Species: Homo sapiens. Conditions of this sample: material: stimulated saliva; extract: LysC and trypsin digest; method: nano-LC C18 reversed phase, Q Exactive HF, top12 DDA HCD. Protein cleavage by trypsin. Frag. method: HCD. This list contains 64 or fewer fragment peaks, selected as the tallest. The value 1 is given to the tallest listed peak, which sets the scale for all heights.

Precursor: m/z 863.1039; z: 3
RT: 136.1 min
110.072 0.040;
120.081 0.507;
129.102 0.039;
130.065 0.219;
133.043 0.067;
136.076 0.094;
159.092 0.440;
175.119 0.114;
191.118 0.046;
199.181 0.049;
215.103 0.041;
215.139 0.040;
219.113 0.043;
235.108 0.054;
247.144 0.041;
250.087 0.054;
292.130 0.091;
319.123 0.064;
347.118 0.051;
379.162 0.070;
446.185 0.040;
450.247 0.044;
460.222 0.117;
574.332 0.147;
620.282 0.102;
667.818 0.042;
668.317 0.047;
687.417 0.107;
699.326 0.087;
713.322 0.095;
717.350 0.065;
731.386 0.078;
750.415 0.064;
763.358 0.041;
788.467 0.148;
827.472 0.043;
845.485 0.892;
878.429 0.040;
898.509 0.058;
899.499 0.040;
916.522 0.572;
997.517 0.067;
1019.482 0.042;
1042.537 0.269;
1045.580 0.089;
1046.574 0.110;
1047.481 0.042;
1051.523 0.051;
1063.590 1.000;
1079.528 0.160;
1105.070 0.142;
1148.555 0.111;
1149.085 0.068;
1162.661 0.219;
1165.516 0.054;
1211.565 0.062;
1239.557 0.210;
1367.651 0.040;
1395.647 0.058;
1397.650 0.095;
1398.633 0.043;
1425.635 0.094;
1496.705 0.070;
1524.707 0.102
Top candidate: SGFSPVRYGQC(cam)WVFAGTLNTALR
Confidence: 0.99
Mods: carbamidomethylation on C11; Chemical formula: C117H175N33O32S; Calculated mass: 2586.2802 Da; Error: +3.7 ppm; Share of listed intensity explained: 78%; Protein: Protein-glutamine gamma-glutamyltransferase E (TGM3, Q08188); Order not shown by the fragments: S1-F3, P5-R7, Y8-Q10, N19-L22
Peak annotations: 175.119 is y1, 574.332 is y5, 687.417 is y6, 788.467 is y7, 845.485 is y8, 916.522 is y9, 1063.590 is y10, 1162.661 is y11, 1105.070 is y19++, 292.130 is b3, 379.162 is b4, 731.386 is b7, 1079.528 is b10, 1239.557 is b11, 620.282 is b11++, 1425.635 is b12, 713.322 is b12++, 1524.707 is b13, 827.472 is y8-H2O, 898.509 is y9-H2O, 899.499 is y9-NH3, 450.247 is y9-NH3++, 1045.580 is y10-H2O, 1046.574 is y10-NH3, 1211.565 is a11, 1397.650 is a12, 1496.705 is a13, 191.118 is internal FA-CO, 215.139 is internal TL, 219.113 is internal FA, 235.108 is internal FS, 247.144 is internal VF, 319.123 is internal C(cam)W-CO, 347.118 is internal C(cam)W, 446.185 is internal C(cam)WV, 120.081 is imm. F, 133.043 is imm. C(cam), 136.076 is imm. Y, 159.092 is imm. W